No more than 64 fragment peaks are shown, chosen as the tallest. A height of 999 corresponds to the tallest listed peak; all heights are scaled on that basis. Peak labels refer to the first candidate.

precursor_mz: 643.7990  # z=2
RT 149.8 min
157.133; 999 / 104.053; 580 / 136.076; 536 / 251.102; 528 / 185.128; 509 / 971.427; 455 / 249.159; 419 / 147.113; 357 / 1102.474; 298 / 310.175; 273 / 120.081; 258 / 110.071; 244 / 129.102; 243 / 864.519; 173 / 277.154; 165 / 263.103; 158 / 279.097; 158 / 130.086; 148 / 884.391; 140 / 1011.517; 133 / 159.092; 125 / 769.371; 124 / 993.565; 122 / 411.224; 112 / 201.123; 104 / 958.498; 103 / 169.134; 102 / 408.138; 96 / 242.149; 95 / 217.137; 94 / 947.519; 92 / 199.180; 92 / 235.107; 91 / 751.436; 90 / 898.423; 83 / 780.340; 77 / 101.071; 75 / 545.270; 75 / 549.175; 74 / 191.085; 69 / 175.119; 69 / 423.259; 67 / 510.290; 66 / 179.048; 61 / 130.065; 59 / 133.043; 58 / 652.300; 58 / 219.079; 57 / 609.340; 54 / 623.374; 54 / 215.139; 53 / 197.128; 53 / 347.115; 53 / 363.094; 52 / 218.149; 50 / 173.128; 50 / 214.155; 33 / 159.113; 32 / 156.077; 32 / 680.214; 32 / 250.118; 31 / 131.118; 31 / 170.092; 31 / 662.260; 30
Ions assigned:
mz,ion
147.113,y(1) +K
310.175,y(2) +Y
423.259,y(3) +I
609.340,y(4) +W
769.371,y(5) +C[Carbamidomethyl]
884.391,y(6) +D
971.427,y(7) +S
1102.474,y(8) +M
185.128,b(2) +AL
129.102,y(1)-H2O
130.086,y(1)-NH3
157.133,a(2)
191.085,internal-MS-CO
219.079,internal-MS
249.159,internal-IY-CO
277.154,internal-IY
347.115,internal-C[Carbamidomethyl]W
363.094,internal-SDC[Carbamidomethyl]
549.175,internal-SDC[Carbamidomethyl]W
104.053,imm(M)
133.043,imm(C(cam))
136.076,imm(Y)
159.092,imm(W)
Candidate: ALMSDC[Carbamidomethyl]WIYK - 99%
Elemental formula: C58H87N13O16S2; Cleavages seen: 8 of 9; Protein match: Tyrosine-protein kinase ZAP-70 (ZAP70, P43403); Residues: 570-579; Neutral mass: 1285.583 Da; Residues whose order the peaks leave open: A1-L2

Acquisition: Source organism: Homo sapiens. Experimental condition: material: peripheral blood mononuclear cell nuclear extract; treatment: none (nuclear proteome); extract: nuclear extract, FASP digest; method: label-free, SAX fractionation; fraction: SAX pH 6. The fragments were produced by HCD.